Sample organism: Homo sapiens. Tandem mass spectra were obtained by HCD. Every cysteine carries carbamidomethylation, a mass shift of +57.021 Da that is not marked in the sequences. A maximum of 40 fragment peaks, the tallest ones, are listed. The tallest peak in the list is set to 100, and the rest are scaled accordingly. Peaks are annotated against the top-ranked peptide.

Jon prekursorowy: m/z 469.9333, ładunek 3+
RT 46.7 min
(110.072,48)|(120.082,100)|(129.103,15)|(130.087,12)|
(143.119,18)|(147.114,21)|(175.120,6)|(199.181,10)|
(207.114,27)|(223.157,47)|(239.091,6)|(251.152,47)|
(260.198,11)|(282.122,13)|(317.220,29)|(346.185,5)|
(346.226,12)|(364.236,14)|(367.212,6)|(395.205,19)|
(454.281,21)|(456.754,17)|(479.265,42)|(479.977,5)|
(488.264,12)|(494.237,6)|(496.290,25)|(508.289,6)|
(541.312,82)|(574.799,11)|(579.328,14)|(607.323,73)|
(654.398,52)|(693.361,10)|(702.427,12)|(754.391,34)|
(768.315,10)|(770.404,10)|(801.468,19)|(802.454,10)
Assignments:
- 147.114: y1
- 260.198: y2
- 317.220: y3
- 454.281: y4
- 541.312: y5
- 654.398: y6
- 801.468: y7
- 579.328: y10++
- 251.152: b2
- 364.236: b3
- 479.265: b4
- 607.323: b5
- 754.391: b6
- 574.799: b10++
- 129.103: y1-H2O
- 130.087: y1-NH3
- 456.754: y8-NH3++
- 346.226: b3-H2O
- 223.157: a2
- 282.122: internal SHG
- 395.205: internal LSHG
- 110.072: H immonium
- 120.082: F immonium
Sequences that fit:
1) HIIDQFLSHGIK (prob. 99%)
Modifications: none; Monoisotopic mass: 1406.7670 Da; Mass error: +7.8 ppm; Intensity explained: 80%; Backbone bonds with an ion: 10 of 11